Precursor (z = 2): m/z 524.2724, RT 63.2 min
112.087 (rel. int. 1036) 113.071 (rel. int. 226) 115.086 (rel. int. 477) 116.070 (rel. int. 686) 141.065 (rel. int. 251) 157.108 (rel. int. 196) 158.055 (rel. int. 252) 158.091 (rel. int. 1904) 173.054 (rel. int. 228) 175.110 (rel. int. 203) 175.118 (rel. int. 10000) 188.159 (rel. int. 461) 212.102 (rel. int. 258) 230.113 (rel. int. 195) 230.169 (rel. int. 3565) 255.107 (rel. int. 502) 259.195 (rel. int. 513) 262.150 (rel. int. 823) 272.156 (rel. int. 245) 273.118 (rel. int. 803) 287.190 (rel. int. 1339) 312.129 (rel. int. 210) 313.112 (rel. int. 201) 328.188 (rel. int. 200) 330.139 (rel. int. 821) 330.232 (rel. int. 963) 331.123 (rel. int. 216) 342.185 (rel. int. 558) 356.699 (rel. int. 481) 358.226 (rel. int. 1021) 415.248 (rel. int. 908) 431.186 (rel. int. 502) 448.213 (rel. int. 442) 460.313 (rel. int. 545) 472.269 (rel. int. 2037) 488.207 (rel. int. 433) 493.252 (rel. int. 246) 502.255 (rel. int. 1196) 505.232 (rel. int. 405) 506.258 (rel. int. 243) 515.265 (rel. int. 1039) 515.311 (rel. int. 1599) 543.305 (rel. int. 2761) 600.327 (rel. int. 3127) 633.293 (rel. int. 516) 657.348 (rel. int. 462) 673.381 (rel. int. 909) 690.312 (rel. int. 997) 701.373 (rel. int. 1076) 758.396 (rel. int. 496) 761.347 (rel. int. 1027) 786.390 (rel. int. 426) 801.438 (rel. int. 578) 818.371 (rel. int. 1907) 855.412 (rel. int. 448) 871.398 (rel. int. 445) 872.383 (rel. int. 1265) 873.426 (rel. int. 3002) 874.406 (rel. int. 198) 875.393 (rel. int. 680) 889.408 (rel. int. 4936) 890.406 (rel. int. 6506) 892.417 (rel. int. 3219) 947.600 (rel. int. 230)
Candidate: [TMT6plex]-GAGGAGTGDR (confidence 0.99)
Elemental formula: C38[13C]4H71N14[15N]O16; Matched intensity: 61%; Backbone bonds with an ion: 9 of 9; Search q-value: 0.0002; Protein: 4-hydroxyphenylpyruvate dioxygenase (hppd1, C0M659); Residues: 2-11; Order not fixed by the main ion series: none
Ion assignments:
175.12  y1 +R
448.21  y4 +TGD
505.23  y5 +G
633.29  y7 +GA
690.31  y8 +G
761.35  y9 +A
287.19  b1 +[TMT6plex]-G
358.23  b2 +A
415.25  b3 +G
472.27  b4 +G
543.31  b5 +A
600.33  b6 +G
701.37  b7 +T
758.40  b8 +G
873.43  b9 +D
157.11  y1-18
158.09  y1-17
273.12  y2-17
330.14  y3-17
431.19  y4-17
488.21  y5-17
855.41  b9-18
259.20  a1
330.23  a2
515.31  a5
673.38  a7
515.27  prec-18^2
173.05  GD internal
212.10  AGT-18 internal
230.11  AGT internal
331.12  GTGD internal
112.09  immonium R-17
230.17  whole tag

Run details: The sample comes from Chlamydomonas reinhardtii. Recorded for this sample: method: TMT 6-plex, Q Exactive Plus. Enzyme: trypsin. Fragmentation type: HCD.